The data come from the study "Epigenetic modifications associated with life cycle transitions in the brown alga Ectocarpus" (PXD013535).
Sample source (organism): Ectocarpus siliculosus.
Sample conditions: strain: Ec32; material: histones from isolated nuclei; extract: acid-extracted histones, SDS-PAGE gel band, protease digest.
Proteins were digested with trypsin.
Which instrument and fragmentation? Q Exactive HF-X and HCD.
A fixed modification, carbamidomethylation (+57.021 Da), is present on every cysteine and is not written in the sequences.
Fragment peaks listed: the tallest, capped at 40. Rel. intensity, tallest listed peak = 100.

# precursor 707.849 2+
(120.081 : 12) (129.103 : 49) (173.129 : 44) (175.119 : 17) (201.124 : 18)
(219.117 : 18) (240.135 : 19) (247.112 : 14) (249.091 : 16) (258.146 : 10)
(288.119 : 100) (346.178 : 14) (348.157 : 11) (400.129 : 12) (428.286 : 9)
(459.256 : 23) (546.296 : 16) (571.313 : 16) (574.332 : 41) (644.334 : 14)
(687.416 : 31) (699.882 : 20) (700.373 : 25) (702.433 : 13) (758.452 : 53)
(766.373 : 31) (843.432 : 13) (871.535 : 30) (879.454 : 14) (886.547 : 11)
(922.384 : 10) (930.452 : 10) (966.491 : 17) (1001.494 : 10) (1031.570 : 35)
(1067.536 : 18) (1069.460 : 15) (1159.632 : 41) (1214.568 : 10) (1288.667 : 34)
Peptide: TVM[Oxidation]TSLGYSPTNK [99%]
Elemental formula: C60H99N15O22S
Share of listed intensity explained: 32%
Bonds covered: 7 of 12
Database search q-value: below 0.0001
From protein: Calmodulin (Esi_0019_0013, D8LH46)
Taxon: Ectocarpus siliculosus
Stretches of unproven order: T1-V2, G7-Y8, P10-K13
Peak labels: y1-H2O (129.103), a2 (173.129), b2 (201.124), SLG-H2O internal (240.135), SLG internal (258.146), y6-H2O^2 (346.178), b3 (348.157), y4 (459.256), y5 (546.296), y7 (766.373), y8 (879.454), y9 (966.491), y10 (1067.536), y11 (1214.568)